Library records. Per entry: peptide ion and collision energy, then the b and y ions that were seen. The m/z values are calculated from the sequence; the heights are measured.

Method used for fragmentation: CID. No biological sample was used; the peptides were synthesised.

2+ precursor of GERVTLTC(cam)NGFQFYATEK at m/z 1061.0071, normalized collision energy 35
343.17 : 47 b3, 377.20 : 98 y3, 442.24 : 38 b4, 448.24 : 200 y4, 543.29 : 80 b5, 544.76 : 64 b10++, 611.30 : 196 y5, 618.30 : 26 b11++
656.37 : 158 b6, 682.32 : 33 b12++, 682.80 : 33 y11++, 733.32 : 74 y12++, 757.42 : 360 b7, 758.37 : 256 y6, 789.87 : 87 y13++, 837.39 : 98 b14++
840.39 : 212 y14++, 886.43 : 300 y7, 917.45 : 313 b8, 923.43 : 157 b16++, 967.98 : 434 y16++, 987.95 : 891 b17++, 1031.49 : 726 b9, 1032.50 : 824 y17++
1033.50 : 1000 y8, 1088.52 : 241 b10, 1090.52 : 129 y9, 1204.56 : 252 y10, 1235.58 : 363 b11, 1363.64 : 622 b12, 1364.59 : 187 y11, 1465.64 : 225 y12
1510.71 : 480 b13, 1578.73 : 128 y13, 1673.77 : 453 b14, 1679.77 : 136 y14, 1744.81 : 520 b15, 1778.84 : 48 y15, 1845.86 : 277 b16, 1974.90 : 203 b17

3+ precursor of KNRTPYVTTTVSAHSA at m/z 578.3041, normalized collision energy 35
177.09 : 48 y2, 200.13 : 6 b3++, 243.15 : 11 b2, 286.15 : 17 y6++, 299.18 : 9 b5++, 314.15 : 113 y3, 380.71 : 191 b6++, 385.18 : 102 y4
387.19 : 40 y8++, 399.25 : 48 b3, 430.24 : 1000 b7++, 472.22 : 707 y5, 480.77 : 818 b8++, 487.25 : 25 y10++, 500.29 : 137 b4, 531.29 : 849 b9++
568.78 : 168 y11++, 571.28 : 448 y6, 581.81 : 25 b10++, 597.35 : 49 b5, 617.31 : 148 y12++, 631.35 : 400 b11++, 672.33 : 547 y7, 674.86 : 232 b12++
710.38 : 621 b13++, 745.88 : 65 y14++, 760.41 : 144 b6, 773.38 : 554 y8, 778.91 : 610 b14++, 802.90 : 627 y15++, 859.48 : 661 b7, 874.43 : 439 y9
960.53 : 65 b8, 973.49 : 46 y10, 1061.57 : 15 b9, 1136.56 : 9 y11, 1162.62 : 8 b10, 1233.61 : 5 y12, 1419.76 : 4 b13

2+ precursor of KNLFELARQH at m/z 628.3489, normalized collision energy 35
243.15 : 40 b2, 284.14 : 26 y2, 312.68 : 6 y5++, 356.23 : 54 b3, 373.22 : 5 b6++, 377.20 : 3 y6++, 440.24 : 213 y3, 450.74 : 61 y7++
503.30 : 84 b4, 507.28 : 59 y8++, 511.27 : 309 y4, 550.81 : 97 b9++, 564.30 : 1000 y9++, 624.36 : 41 y5, 632.34 : 11 b5, 745.42 : 119 b6
753.40 : 491 y6, 816.46 : 105 b7, 900.47 : 559 y7, 972.56 : 240 b8, 1013.55 : 360 y8, 1100.62 : 312 b9, 1127.60 : 197 y9

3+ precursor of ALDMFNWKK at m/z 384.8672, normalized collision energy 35
147.11 : 3 y1, 185.13 : 115 b2, 231.15 : 1 y3++, 275.21 : 1 y2, 288.17 : 3 y4++, 300.16 : 12 b3, 361.70 : 20 y5++, 427.22 : 62 y6++
431.20 : 3 b4, 461.29 : 1 y3, 484.74 : 1000 y7++, 503.74 : 1 b8++, 541.28 : 144 y8++, 575.33 : 2 y4, 578.26 : 1 b5, 692.31 : 1 b6
722.40 : 4 y5, 853.44 : 1 y6, 878.39 : 1 b7

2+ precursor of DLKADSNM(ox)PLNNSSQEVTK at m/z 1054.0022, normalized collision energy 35
347.23 : 15 y3, 357.21 : 6 b3, 428.25 : 43 b4, 476.27 : 24 y4, 543.28 : 224 b5, 560.29 : 3 y10++, 604.33 : 37 y5, 608.29 : 19 b11++
608.81 : 19 y11++, 630.31 : 40 b6, 665.31 : 21 b12++, 682.33 : 4 y12++, 691.36 : 68 y6, 708.82 : 10 b13++, 739.35 : 12 y13++, 744.35 : 71 b7
752.34 : 3 b14++, 778.39 : 190 y7, 782.87 : 4 y14++, 816.37 : 4 b15++, 840.38 : 31 y15++, 880.89 : 21 b16++, 891.39 : 217 b8, 892.44 : 204 y8
930.43 : 59 b17++, 939.95 : 230 y17++, 980.95 : 107 b18++, 988.44 : 55 b9, 996.49 : 711 y18++, 1006.48 : 282 y9, 1101.52 : 62 b10, 1119.56 : 31 y10
1215.57 : 105 b11, 1216.62 : 1000 y11, 1329.61 : 90 b12, 1363.65 : 161 y12, 1416.64 : 27 b13, 1477.70 : 49 y13, 1503.67 : 30 b14, 1564.73 : 303 y14
1631.73 : 48 b15, 1679.75 : 154 y15, 1750.79 : 150 y16, 1760.78 : 79 b16, 1859.84 : 112 b17, 1960.89 : 19 b18, 1991.97 : 5 y18

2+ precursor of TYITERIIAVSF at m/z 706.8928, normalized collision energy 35
253.12 : 510 y2, 265.12 : 13 b2, 352.19 : 63 y3, 378.20 : 13 b3, 403.25 : 1 y7++, 423.22 : 149 y4, 439.24 : 8 b7++, 467.77 : 56 y8++
479.25 : 9 b4, 495.78 : 27 b8++, 518.30 : 10 y9++, 531.30 : 244 b9++, 536.31 : 42 y5, 574.84 : 93 y10++, 580.84 : 665 b10++, 608.29 : 8 b5
624.35 : 288 b11++, 649.39 : 17 y6, 764.39 : 22 b6, 805.49 : 10 y7, 877.48 : 70 b7, 934.54 : 26 y8, 990.56 : 453 b8, 1035.58 : 25 y9
1061.60 : 235 b9, 1148.67 : 27 y10, 1160.67 : 1000 b10, 1247.70 : 12 b11

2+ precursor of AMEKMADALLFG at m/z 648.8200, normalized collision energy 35
203.08 : 10 b2, 223.11 : 270 y2, 332.13 : 21 b3, 336.19 : 108 y3, 389.17 : 41 b7++, 449.28 : 75 y4, 460.22 : 89 b4, 481.23 : 99 b9++
483.26 : 54 y9++, 520.31 : 71 y5, 537.77 : 561 b10++, 547.78 : 56 y10++, 591.26 : 70 b5, 611.30 : 1000 b11++, 613.30 : 110 y11++, 635.34 : 147 y6
662.30 : 117 b6, 706.38 : 45 y7, 777.33 : 88 b7, 837.42 : 38 y8, 848.36 : 157 b8, 961.45 : 355 b9, 965.51 : 36 y9, 1074.53 : 909 b10
1094.56 : 44 y10, 1221.60 : 2 b11, 1225.60 : 2 y11

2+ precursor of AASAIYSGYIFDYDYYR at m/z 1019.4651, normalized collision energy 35
301.15 : 13 b4, 338.18 : 42 y2, 414.23 : 90 b5, 501.25 : 134 y3, 577.30 : 83 b6, 577.76 : 83 y8++, 616.27 : 214 y4, 659.29 : 4 y9++
664.33 : 74 b7, 687.80 : 2 y10++, 721.35 : 74 b8, 731.32 : 10 y11++, 779.34 : 237 y5, 812.85 : 20 y12++, 869.39 : 45 y13++, 884.41 : 249 b9
894.36 : 440 y6, 904.91 : 23 y14++, 983.95 : 9 y16++, 997.50 : 389 b10, 1041.43 : 1000 y7, 1144.57 : 151 b11, 1154.52 : 539 y8, 1259.59 : 98 b12
1317.58 : 260 y9, 1374.60 : 503 y10, 1422.66 : 95 b13, 1461.63 : 440 y11, 1537.68 : 62 b14, 1624.70 : 416 y12, 1700.75 : 42 b15, 1737.78 : 41 y13
1808.82 : 3 y14, 1863.81 : 33 b16, 1895.85 : 1 y15

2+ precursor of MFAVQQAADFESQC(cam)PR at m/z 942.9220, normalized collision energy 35
272.17 : 62 y2, 279.12 : 33 b2, 350.15 : 206 b3, 432.20 : 515 y3, 449.22 : 112 b4, 555.24 : 14 y9++, 560.26 : 252 y4, 577.28 : 101 b5
647.29 : 867 y5, 654.79 : 25 y11++, 705.34 : 172 b6, 718.81 : 188 y12++, 768.35 : 162 y13++, 776.34 : 686 y6, 776.38 : 686 b7, 803.87 : 107 y14++
847.41 : 328 b8, 877.40 : 33 y15++, 923.40 : 377 y7, 962.44 : 132 b9, 1038.43 : 720 y8, 1109.47 : 1000 y9, 1109.51 : 1000 b10, 1180.51 : 653 y10
1238.55 : 468 b11, 1308.56 : 361 y11, 1325.58 : 102 b12, 1436.62 : 394 y12, 1453.64 : 377 b13, 1535.69 : 31 y13, 1606.73 : 25 y14, 1613.67 : 192 b14
1710.73 : 11 b15

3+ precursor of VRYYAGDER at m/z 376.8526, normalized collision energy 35
175.12 : 23 y1, 210.10 : 55 y3++, 210.12 : 55 b3++, 238.61 : 341 y4++, 256.18 : 23 b2, 274.13 : 138 y5++, 291.66 : 73 b4++, 304.16 : 136 y2
327.17 : 1000 b5++, 355.66 : 126 y6++, 355.68 : 126 b6++, 413.20 : 62 b7++, 419.19 : 191 y3, 419.24 : 191 b3, 437.19 : 19 y7++, 476.21 : 951 y4
515.24 : 25 y8++, 547.25 : 158 y5, 582.30 : 182 b4, 653.34 : 172 b5, 710.31 : 16 y6, 710.36 : 16 b6, 825.39 : 1 b7

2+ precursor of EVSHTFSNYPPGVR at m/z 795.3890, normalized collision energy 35
229.12 : 3 b2, 316.15 : 3 b3, 331.21 : 16 y3, 428.26 : 90 y4, 451.70 : 9 b8++, 453.21 : 64 b4, 525.31 : 1000 y5, 533.24 : 10 b9++
554.26 : 121 b5, 569.29 : 24 y10++, 581.76 : 3 b10++, 630.29 : 24 b11++, 637.82 : 345 y11++, 681.33 : 441 y12++, 688.38 : 213 y6, 701.33 : 110 b6
708.33 : 46 b13++, 730.87 : 20 y13++, 788.36 : 60 b7, 802.42 : 101 y7, 889.45 : 438 y8, 902.40 : 68 b8, 1036.52 : 457 y9, 1065.46 : 531 b9
1137.57 : 425 y10, 1162.52 : 41 b10, 1274.63 : 29 y11, 1316.59 : 11 b12, 1415.66 : 91 b13

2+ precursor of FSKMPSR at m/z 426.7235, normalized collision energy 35
175.12 : 56 y1, 235.11 : 99 b2, 245.63 : 9 y4++, 262.15 : 14 y2, 296.15 : 4 b5++, 309.67 : 655 y5++, 353.19 : 280 y6++, 359.20 : 989 y3
363.20 : 164 b3, 490.24 : 1000 y4, 494.24 : 349 b4, 591.30 : 12 b5, 618.34 : 361 y5, 678.33 : 19 b6, 705.37 : 88 y6